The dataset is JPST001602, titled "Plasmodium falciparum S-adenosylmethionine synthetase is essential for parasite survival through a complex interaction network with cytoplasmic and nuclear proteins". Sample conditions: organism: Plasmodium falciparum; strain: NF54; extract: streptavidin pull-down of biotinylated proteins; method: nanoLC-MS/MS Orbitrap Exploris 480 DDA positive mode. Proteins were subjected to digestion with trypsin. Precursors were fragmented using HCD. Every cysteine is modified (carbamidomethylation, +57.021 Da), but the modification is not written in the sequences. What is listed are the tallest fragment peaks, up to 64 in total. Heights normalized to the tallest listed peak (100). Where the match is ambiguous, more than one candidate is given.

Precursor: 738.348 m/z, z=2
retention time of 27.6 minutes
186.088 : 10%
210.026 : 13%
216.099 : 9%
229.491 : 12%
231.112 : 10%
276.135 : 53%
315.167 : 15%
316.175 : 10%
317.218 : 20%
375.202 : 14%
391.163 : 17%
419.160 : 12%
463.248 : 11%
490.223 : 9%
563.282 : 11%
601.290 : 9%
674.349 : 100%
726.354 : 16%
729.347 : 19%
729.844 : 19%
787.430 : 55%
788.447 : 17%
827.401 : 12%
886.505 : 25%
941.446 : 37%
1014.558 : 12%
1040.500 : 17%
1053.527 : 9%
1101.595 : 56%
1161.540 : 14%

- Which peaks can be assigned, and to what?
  {"b2": 186.088, "internal-VNT": 315.167, "y3": 317.218, "b4-17": 419.160, "y5": 563.282, "y6": 726.354, "p-18^2": 729.347, "p-17^2": 729.844, "y7": 827.401, "y8": 941.446}

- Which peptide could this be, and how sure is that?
  QGSYVNTYMDGLK
Assignment confidence: firm

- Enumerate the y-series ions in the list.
  y3, y5, y6, y7 and y8.

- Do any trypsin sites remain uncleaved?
  No missed sites.

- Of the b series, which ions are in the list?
  b2.

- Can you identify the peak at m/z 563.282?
  mz=563.282; ion=y5; description=the last 5 residues (MDGLK), charge 1+